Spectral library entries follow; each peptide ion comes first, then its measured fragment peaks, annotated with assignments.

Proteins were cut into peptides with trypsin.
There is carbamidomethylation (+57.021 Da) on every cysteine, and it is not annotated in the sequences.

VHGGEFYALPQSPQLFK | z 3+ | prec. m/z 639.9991
<pre>
101.071  12 [imm(Q)]
110.071  15 [imm(H)]
115.086  10
120.081  45 [imm(F)]
129.102  33 [y(1)-H2O]
130.086  16 [y(1)-NH3]
136.075  91 [imm(Y)]
143.118  69
147.112  31 [y(1)]
159.091  37
166.061  14
171.112  26
175.118  20
187.086  12
187.144  92
215.138  23
223.107  13
226.118  37 [PQ internal]
231.097  10
237.134  10 [b(2)]
246.123  30
258.144  12
274.117  21
294.180  26 [y(2)]
313.150  17 [PQS internal]
339.202  10 [LPQ internal]
407.264  9 [y(3)]
464.248  13 [y(8)-NH3^2+]
467.224  12
472.762  46 [y(8)^2+]
480.218  9 [b(5)]
502.748  12
504.317  24
567.269  39
591.348  19
621.334  36
627.286  39 [b(6)]
631.312  9
632.374  39 [y(5)]
651.343  11 [PQSPQL internal]
666.336  9
703.383  9
719.406  62 [y(6)]
727.374  9
734.417  19
740.466  13
761.448  10
762.326  10
790.348  49 [b(7)]
798.413  8
833.386  16 [a(8)]
834.437  31
835.439  78
847.466  15 [y(7)]
861.386  89 [b(8)]
944.518  100 [y(8)]
946.510  11
964.506  11
974.467  12 [b(9)]
1001.481  12
1021.511  26
1028.602  10
1065.556  66
1108.547  48
</pre>
Reliability: almost certain, 99%

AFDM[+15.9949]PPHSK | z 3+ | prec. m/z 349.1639
<pre>
102.055  4
110.072  30 [imm(H)]
120.081  100 [imm(F)]
129.102  55 [y(1)-H2O]
130.086  20 [y(1)-NH3]
136.076  53
147.113  28 [y(1)]
166.061  5
169.134  4
171.076  14
173.128  5
175.119  14
176.038  4
182.045  36
191.118  36 [a(2)]
199.071  6
214.793  12
221.059  5
221.103  5
225.098  6
225.123  4
234.145  8 [y(2)]
235.107  4
235.119  9
235.144  8
240.134  9
246.043  8
249.098  7
257.161  5
258.145  7
263.069  13
263.102  8
265.118  19
267.109  16
272.179  6
327.682  19
342.523  4
347.229  4
353.193  5 [y(3)-H2O]
362.182  7
371.204  13 [y(3)]
378.141  9
380.194  6
383.198  9
388.255  9
396.151  5
430.172  9
437.215  8
468.256  14 [y(4)]
473.735  11
491.225  5
508.251  7
517.298  9
526.263  4
543.349  5
547.299  8 [y(5)-H2O]
559.215  8
565.309  63 [y(5)]
654.356  19
672.297  8
712.341  4 [y(6)]
783.397  5
800.359  4
827.370  5 [y(7)]
</pre>
Reliability: almost certain, 99%

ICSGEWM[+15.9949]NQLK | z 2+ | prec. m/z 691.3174
<pre>
110.072  25
120.081  16
129.102  37 [y(1)-H2O]
130.086  18 [y(1)-NH3]
131.118  67
133.043  21 [imm(C(cam))]
136.076  35
147.113  31 [y(1)]
157.060  11
157.133  14
159.091  6 [imm(W)]
171.076  6
173.128  12
175.119  18
183.113  13
197.128  6
201.123  6
215.138  11
216.097  11
220.075  18
246.127  28 [a(2)]
248.070  15
256.092  11 [SGE-H2O internal]
257.096  20
260.196  22 [y(2)]
266.160  6
267.116  28
270.144  17
274.104  9 [SGE internal]
274.121  58 [b(2)]
284.171  14
285.156  6
301.130  6
303.326  9
335.191  6
379.208  10
413.199  11
434.132  15 [CSGE internal]
471.265  7
502.297  31 [y(4)]
535.264  13
585.335  12 [y(5)-CH4SO]
619.281  22
625.767  11 [y(10)-H2O^2+]
649.333  27 [y(5)]
681.404  35
718.347  17
745.402  47
771.418  24 [y(6)-CH4SO]
789.386  13
835.412  54 [y(6)]
849.318  12
890.434  16
957.480  19 [y(8)-CH4SO]
964.456  6 [y(7)]
973.485  6
1021.475  44 [y(8)]
1023.528  12
1044.510  89 [y(9)-CH4SO]
1087.527  6
1090.493  11 [y(9)-H2O]
1108.507  100 [y(9)]
1204.538  13 [y(10)-CH4SO]
1268.536  18 [y(10)]
</pre>
Reliability: almost certain, 99%